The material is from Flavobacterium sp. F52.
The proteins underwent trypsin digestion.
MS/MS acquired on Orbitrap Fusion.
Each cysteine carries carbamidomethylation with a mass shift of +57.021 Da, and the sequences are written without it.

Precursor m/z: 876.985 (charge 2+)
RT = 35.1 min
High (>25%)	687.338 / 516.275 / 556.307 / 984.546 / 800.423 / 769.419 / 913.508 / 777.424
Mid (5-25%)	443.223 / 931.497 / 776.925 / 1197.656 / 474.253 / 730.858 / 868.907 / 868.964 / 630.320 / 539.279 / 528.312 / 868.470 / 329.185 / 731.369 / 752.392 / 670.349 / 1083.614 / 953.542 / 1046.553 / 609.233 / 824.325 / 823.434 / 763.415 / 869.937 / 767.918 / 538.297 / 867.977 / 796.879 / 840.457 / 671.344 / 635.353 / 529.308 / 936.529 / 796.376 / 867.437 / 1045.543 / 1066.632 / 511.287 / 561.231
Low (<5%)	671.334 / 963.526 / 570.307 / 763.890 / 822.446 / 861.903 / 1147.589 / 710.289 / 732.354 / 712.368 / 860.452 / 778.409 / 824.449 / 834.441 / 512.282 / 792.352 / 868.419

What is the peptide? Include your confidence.
SIQNINVALIGNPNTGK
How sure: very high
Other possibilities: none in contention

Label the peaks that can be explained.
y5 at 516.275, y6 at 630.320, y7 at 687.338, y8 at 800.423, y9 at 913.508, y10 at 984.546, y11 at 1083.614, y12 at 1197.656, y15^2 at 776.925, b3 at 329.185, b4 at 443.223, b5 at 556.307, b6 at 670.349, b7 at 769.419, b8 at 840.457, b9 at 953.542, b10 at 1066.632, y15-18^2 at 767.918, b5-18 at 538.297, b5-17 at 539.279, b7-17 at 752.392, b8-18 at 822.446, b8-17 at 823.434, a5 at 528.312, prec-18^2 at 867.977, prec-17^2 at 868.470, y15^2 isotope at 777.424, prec-17^2 isotope at 868.964

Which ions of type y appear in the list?
y5, y6, y7, y8, y9, y10, y11, y12 and y15.

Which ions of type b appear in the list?
b3, b4, b5, b6, b7, b8, b9 and b10.

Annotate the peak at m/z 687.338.
m/z 687.338 represents y7, namely the last 7 residues (GNPNTGK), charge 1+.